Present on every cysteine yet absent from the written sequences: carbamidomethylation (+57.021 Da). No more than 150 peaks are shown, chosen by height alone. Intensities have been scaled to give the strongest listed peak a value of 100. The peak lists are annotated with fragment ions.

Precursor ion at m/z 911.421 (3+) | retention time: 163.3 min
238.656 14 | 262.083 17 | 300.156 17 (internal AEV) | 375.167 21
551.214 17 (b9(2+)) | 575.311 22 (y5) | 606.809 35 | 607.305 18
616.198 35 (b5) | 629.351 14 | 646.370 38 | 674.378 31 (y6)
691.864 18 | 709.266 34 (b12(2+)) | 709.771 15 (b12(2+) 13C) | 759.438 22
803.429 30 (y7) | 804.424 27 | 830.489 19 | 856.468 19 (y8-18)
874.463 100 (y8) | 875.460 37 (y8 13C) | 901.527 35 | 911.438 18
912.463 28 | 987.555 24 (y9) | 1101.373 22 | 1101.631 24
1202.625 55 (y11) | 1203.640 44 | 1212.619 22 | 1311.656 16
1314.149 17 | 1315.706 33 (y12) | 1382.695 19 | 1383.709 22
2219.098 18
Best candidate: SCAHCPWMAMNALTNLAEVLETGR, probable
Theoretical neutral mass: 2731.2339 Da | Intensity explained: 47% | Cleavages seen: 9 of 23 | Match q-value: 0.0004 | Source protein: Quinolinate synthase (nadA, Q1LJC9) | Neutral mass: 2731.241 Da

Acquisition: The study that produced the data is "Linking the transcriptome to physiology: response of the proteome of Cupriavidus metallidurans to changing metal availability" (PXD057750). Derived from Cupriavidus metallidurans CH34. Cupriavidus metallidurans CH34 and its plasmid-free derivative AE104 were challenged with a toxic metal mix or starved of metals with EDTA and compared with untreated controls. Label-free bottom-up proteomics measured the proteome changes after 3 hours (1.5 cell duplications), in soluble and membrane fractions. The peptides come from proteins digested with trypsin. The measurements used Orbitrap Exploris 480 as the mass spectrometer and HCD for fragmentation.